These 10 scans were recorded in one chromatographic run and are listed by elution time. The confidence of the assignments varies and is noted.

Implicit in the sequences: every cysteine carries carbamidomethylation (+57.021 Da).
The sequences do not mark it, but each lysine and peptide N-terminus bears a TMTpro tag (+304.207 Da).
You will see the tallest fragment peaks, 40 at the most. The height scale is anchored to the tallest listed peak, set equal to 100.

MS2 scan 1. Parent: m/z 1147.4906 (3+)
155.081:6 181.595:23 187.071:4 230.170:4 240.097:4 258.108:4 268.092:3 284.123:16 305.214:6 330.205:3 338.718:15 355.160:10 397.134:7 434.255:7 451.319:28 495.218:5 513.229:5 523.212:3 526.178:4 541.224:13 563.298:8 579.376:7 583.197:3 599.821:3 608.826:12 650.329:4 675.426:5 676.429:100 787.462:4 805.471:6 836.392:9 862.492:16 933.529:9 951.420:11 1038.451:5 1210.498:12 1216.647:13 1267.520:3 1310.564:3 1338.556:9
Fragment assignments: 451.32: y1; 579.38: y2; 676.43: y3; 338.72: y3++; 805.47: y4; 862.49: y5; 933.53: y6; 1216.65: y9; 608.83: y9++; 434.26: b1; 563.30: b2; 650.33: b3; 836.39: b5; 951.42: b6; 1038.45: b7; 1210.50: b9; 1267.52: b10; 1338.56: b11; 330.21: y3-NH3++; 787.46: y4-H2O; 599.82: y9-H2O++; 1310.56: a11; 155.08: int. PG; 187.07: int. GE; 240.10: int. GEA-H2O; 258.11: int. GEA; 284.12: int. PGE; 355.16: int. EPQ; 541.22: int. PGEAGE; 305.21: cleaved tag
Suggested sequence: EESGEDSGDGASSEEEGST[Phospho]PGEAGEPQK
Estimated confidence: 0.40
Competing matches: EESGEDSGDGASS[Phospho]EEEGSTPGEAGEPQK, probability 0.20; EESGEDSGDGASSEEEGS[Phospho]TPGEAGEPQK, probability 0.20; EESGEDSGDGAS[Phospho]SEEEGSTPGEAGEPQK, probability 0.20
Protein's organism: Mus musculus; Observed mass: 3439.450 Da

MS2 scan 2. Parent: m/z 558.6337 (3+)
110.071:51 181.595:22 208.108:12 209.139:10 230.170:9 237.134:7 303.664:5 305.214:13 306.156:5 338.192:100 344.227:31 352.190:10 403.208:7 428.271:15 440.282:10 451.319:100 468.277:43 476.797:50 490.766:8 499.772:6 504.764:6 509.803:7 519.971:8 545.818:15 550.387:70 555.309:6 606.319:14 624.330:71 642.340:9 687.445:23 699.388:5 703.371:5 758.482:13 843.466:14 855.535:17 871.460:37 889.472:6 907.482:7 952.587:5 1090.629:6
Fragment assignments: 451.32: y1; 550.39: y2; 687.45: y3; 344.23: y3++; 758.48: y4; 855.54: y5; 428.27: y5++; 952.59: y6; 476.80: y6++; 468.28: b1; 555.31: b2; 624.33: b3-H3PO4; 889.47: b6-H3PO4; 440.28: a1; 209.14: int. HV-CO; 237.13: int. HV; 306.16: int. PAH; 403.21: int. PPAH; 110.07: H immonium; 305.21: cleaved tag
Suggested sequence: YSS[Phospho]PPAHVK
Estimated confidence: 0.99
Protein's organism: Mus musculus; Observed mass: 1672.879 Da

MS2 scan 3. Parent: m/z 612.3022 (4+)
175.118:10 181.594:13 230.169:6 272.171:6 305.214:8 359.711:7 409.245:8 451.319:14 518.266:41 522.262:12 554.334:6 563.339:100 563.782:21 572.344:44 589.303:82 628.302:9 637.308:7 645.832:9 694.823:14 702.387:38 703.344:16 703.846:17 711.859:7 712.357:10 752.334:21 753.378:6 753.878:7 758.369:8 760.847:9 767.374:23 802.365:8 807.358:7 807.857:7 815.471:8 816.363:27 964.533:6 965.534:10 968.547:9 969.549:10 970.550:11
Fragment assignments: 175.12: y1; 518.27: y5; 589.30: y6; 702.39: y7; 815.47: y8; 522.26: b6++; 637.31: b8++; 694.82: b9++; 752.33: b10++; 816.36: b11++; 359.71: b4-H3PO4++; 409.25: b5-H3PO4++; 563.78: b7-H2O++; 628.30: b8-H2O++; 645.83: b9-H3PO4++; 703.34: b10-H3PO4++; 767.37: b11-H3PO4++; 807.36: b11-H2O++; 807.86: b11-NH3++; 305.21: cleaved tag; 703.85: b10-H3PO4++ iso1
Suggested sequence: SRTS[Phospho]VQTEDDQLIAGQSAR
Estimated confidence: 0.50
Competing matches: S[Phospho]RTSVQTEDDQLIAGQSAR, probability 0.25; SRT[Phospho]SVQTEDDQLIAGQSAR, probability 0.20
Observed mass: 2445.180 Da

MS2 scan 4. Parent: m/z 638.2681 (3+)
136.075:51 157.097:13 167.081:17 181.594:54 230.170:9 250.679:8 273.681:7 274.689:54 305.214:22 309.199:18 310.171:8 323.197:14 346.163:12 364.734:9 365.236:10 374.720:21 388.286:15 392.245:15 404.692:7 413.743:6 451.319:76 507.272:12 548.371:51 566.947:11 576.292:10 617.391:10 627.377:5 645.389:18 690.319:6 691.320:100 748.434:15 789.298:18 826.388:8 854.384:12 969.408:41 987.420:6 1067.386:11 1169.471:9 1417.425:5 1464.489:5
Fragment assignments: 451.32: y1; 548.37: y2; 274.69: y2++; 392.25: b1; 507.27: b2; 789.30: b4; 1067.39: b6; 617.39: y3-H3PO4; 309.20: y3-H3PO4++; 748.43: y4-H3PO4; 374.72: y4-H3PO4++; 576.29: b3-H3PO4; 691.32: b4-H3PO4; 854.38: b5-H3PO4; 969.41: b6-H3PO4; 136.08: Y immonium; 305.21: cleaved tag
Suggested sequence: SDS[Phospho]DYDMS[Phospho]PK
Estimated confidence: 0.99
Protein's organism: Mus musculus; Observed mass: 1911.782 Da

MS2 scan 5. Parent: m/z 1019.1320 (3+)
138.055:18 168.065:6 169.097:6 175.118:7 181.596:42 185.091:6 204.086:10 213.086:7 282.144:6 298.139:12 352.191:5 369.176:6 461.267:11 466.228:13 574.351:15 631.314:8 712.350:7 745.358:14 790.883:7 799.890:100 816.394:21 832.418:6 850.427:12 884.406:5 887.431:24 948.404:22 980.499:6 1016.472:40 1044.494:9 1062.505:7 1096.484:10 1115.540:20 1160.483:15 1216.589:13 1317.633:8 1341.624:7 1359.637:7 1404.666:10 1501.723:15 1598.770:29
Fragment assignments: 175.12: y1; 631.31: y6; 745.36: y7; 816.39: y8; 887.43: y9; 1016.47: y10; 1115.54: y11; 1216.59: y12; 1317.63: y13; 1404.67: y14; 1501.72: y15; 1598.77: y16; 799.89: y16++; 948.40: b5; 1160.48: b7; 790.88: y16-H2O++; 461.27: b2-H3PO4; 574.35: b3-H3PO4; 850.43: b5-H3PO4; 884.41: b5-CH4SO; 1062.51: b7-H3PO4; 1096.48: b7-CH4SO; 1359.64: b10-H3PO4; 169.10: int. PA; 185.09: int. PS; 213.09: int. PD; 282.14: int. PPS; 298.14: int. PAE
Suggested sequence: SS[Phospho]LM[Oxidation]EPDPAEPPSTTVEAANGAEQAR
Estimated confidence: 0.65
Competing matches: S[Phospho]SLM[Oxidation]EPDPAEPPSTTVEAANGAEQAR, probability 0.30
Protein's organism: Mus musculus; Observed mass: 3054.374 Da

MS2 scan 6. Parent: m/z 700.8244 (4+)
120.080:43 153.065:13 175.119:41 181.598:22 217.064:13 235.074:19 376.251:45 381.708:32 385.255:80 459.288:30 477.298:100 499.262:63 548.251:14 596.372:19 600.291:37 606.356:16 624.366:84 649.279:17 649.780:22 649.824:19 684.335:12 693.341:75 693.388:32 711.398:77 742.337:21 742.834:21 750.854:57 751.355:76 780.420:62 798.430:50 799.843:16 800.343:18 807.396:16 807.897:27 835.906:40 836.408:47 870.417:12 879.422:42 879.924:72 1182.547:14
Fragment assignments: 175.12: y1; 385.26: y3; 548.25: y10++; 649.28: y12++; 799.84: y15++; 376.25: b1; 477.30: b2; 624.37: b3; 711.40: b4; 798.43: b5; 499.26: y10-H3PO4++; 600.29: y12-H3PO4++; 649.82: y13-H3PO4++; 693.34: y14-H3PO4++; 750.85: y15-H3PO4++; 807.40: y16-H3PO4++; 835.91: y17-H3PO4++; 879.42: y18-H3PO4++; 459.29: b2-H2O; 606.36: b3-H2O; 693.39: b4-H2O; 780.42: b5-H2O; 596.37: a3; 217.06: int. SM[Oxidation]-H2O; 235.07: int. SM[Oxidation]; 120.08: F immonium; 649.78: y12++ iso1; 751.36: y15-H3PO4++ iso1; 800.34: y15++ iso1; 807.90: y16-H3PO4++ iso1; 836.41: y17-H3PO4++ iso1; 879.92: y18-H3PO4++ iso1
Suggested sequence: ATFSSM[Oxidation]SGLDSVSDSGEGRGS[Phospho]PLR
Estimated confidence: 0.75
Competing matches: ATFSSM[Oxidation]SGLDSVSDS[Phospho]GEGRGSPLR, probability 0.20
Protein's organism: Mus musculus; Observed mass: 2799.268 Da

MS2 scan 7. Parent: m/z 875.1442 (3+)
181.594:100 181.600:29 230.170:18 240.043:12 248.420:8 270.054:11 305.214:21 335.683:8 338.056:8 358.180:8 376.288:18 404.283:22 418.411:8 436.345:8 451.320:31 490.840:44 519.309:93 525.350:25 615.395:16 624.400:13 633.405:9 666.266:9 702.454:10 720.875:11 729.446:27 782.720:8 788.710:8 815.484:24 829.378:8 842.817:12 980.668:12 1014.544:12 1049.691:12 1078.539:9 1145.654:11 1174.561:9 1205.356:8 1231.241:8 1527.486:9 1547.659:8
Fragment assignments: 451.32: y1; 980.67: y3; 490.84: y3++; 404.28: b1; 519.31: b2; 729.45: b4; 1078.54: b7; 1049.69: y4-H3PO4; 525.35: y4-H3PO4++; 624.40: y6-H3PO4++; 1014.54: b7-CH4SO; 376.29: a1; 358.18: int. PIM[Oxidation]; 305.21: cleaved tag
Suggested sequence: VDPIM[Oxidation]SDVTPTS[Phospho]PKK
Estimated confidence: 0.99
Protein's organism: Mus musculus; Observed mass: 2622.411 Da

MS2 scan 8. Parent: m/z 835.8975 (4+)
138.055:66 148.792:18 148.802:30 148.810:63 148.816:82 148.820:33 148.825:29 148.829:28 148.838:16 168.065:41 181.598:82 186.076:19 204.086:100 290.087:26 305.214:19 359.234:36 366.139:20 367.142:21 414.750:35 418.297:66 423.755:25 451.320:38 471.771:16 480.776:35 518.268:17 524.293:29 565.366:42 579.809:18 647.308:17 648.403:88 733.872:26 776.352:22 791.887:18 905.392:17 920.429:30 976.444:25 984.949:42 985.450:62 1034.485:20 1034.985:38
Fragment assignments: 518.27: y5; 647.31: y6; 776.35: y7; 905.39: y8; 733.87: y10++; 920.43: y13++; 984.95: y14++; 1034.49: y15++; 418.30: b1; 565.37: b2; 976.44: y14-NH3++; 648.40: b3-H3PO4; 305.21: cleaved tag; 985.45: y14++ iso1; 1034.99: y15++ iso1
Suggested sequence: LFT[Phospho]PTNSQVEEEDKEEEENATGR
Estimated confidence: 0.95
Protein's organism: Mus musculus; Observed mass: 3339.561 Da

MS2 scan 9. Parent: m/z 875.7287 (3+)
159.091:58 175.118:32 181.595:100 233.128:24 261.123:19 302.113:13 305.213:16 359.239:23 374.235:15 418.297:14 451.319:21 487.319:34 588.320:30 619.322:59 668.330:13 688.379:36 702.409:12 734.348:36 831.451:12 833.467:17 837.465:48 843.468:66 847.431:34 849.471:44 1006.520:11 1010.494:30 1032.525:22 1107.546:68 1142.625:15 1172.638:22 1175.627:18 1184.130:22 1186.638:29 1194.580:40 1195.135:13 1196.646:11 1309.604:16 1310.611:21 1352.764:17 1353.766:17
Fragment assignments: 175.12: y1; 359.24: y3; 619.32: y5; 734.35: y6; 847.43: y7; 1010.49: y8; 1107.55: y9; 1194.58: y10; 1309.60: y11; 487.32: b2-H3PO4; 668.33: b3-H2O; 702.41: b4-H3PO4; 1032.53: b7-H3PO4; 233.13: int. PY-CO; 261.12: int. PY; 302.11: int. DW; 159.09: W immonium; 305.21: cleaved tag; 1310.61: y11 iso1
Suggested sequence: S[Phospho]LTNQSDWDSPYLDMELAR
Estimated confidence: 0.95
Protein's organism: Mus musculus; Observed mass: 2624.164 Da

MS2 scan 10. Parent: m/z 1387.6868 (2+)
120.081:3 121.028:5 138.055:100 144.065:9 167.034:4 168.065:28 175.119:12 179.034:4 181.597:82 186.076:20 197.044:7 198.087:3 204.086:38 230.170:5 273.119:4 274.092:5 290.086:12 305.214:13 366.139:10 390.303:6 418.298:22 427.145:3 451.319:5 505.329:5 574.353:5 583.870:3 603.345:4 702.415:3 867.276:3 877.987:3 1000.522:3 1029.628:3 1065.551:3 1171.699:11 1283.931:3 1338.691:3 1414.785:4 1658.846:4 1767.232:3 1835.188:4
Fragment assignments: 175.12: y1; 603.35: y5; 702.42: y6; 1029.63: y9; 1171.70: y11; 1414.79: y13; 1658.85: y15; 418.30: b1; 505.33: b2; 273.12: y2-NH3; 574.35: b3-H3PO4; 390.30: a1; 1338.69: precursor-H3PO4++; 305.21: cleaved tag
Suggested sequence: LSS[Phospho]VTEDEDQDAALTIVTVLDR
Estimated confidence: 0.75
Competing matches: LSSVT[Phospho]EDEDQDAALTIVTVLDR, probability 0.15
Protein's organism: Mus musculus; Observed mass: 2773.359 Da

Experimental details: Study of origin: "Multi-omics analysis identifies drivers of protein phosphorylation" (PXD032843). The sample is from Mus musculus. Enzymatic digestion was performed using trypsin. Fragmentation by HCD.